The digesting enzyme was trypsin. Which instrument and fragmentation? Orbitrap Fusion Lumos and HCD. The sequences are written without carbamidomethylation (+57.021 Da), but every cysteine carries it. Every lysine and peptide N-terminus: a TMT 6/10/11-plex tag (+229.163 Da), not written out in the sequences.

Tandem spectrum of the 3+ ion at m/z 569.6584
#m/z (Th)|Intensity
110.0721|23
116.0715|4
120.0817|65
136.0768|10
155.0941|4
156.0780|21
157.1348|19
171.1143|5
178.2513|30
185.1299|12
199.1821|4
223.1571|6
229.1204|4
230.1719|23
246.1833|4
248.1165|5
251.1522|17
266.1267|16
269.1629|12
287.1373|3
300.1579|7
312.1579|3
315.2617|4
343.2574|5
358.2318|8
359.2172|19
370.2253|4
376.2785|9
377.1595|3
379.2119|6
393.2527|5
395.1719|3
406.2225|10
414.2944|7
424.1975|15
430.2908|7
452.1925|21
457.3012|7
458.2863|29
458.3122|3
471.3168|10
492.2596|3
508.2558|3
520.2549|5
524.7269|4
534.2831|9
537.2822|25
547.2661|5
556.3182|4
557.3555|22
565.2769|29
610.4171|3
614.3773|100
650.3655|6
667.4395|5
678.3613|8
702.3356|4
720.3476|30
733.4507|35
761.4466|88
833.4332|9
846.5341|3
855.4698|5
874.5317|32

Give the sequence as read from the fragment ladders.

For the precursor at m/z 569.6584 in charge state 3+, the neutral mass is 1705.953 Da.

y series | from C-terminus | start H2O + H+ (19.018):
y1 156.0780: +137.0602 = H
y2 269.1629: +113.0849 = L/I
y3 406.2225: +137.0596 = H
y 534.2831: +128.0606 = a gap consistent with Q, or A + G
y 720.3476: +186.0645 = a gap consistent with W, or A + D, or E + G
y 833.4332: +113.0856 = L/I
The whole peptide (MH+) lies 873.53 above the last y ion, matching a gap that this step does not resolve

Reading the b ions from the N-terminus, with a proton (1.007) as the start:
b1 359.2172: +358.2099 = E with the terminal +229.16
b2 458.2863: +99.0691 = V
b3 557.3555: +99.0692 = V
b4 614.3773: +57.0218 = G
b5 761.4466: +147.0693 = F
b6 874.5317: +113.0851 = L/I

So far the sequence reads EVVGFLL(186.0645 Da)(128.0606 Da)HLH, with masses in place of the unread parts. Mass does not tell L from I, so L stands for either.

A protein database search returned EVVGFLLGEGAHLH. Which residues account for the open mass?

The gap of 186.0645 is GE, calculated 186.064.
The gap of 128.0606 is GA, calculated 128.059.
The peptide's calculated mass is 1705.935 Da.

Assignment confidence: 99%
Fragment matches: 156.0780: y1 +H | 269.1629: y2 +L | 406.2225: y3 +H | 534.2831: y5 +GA | 720.3476: y7 +GE | 833.4332: y8 +L | 359.2172: b1 +E | 458.2863: b2 +V | 557.3555: b3 +V | 614.3773: b4 +G | 761.4466: b5 +F | 874.5317: b6 +L | 251.1522: y2-H2O | 702.3356: y7-H2O | 430.2908: a2 | 733.4507: a5 | 846.5341: a6 | 171.1143: int. LG | 266.1267: int. GAH | 300.1579: int. LGE | 379.2119: int. GAHL | 395.1719: int. EGAH | 110.0721: H immonium | 120.0817: F immonium | 230.1719: cleaved tag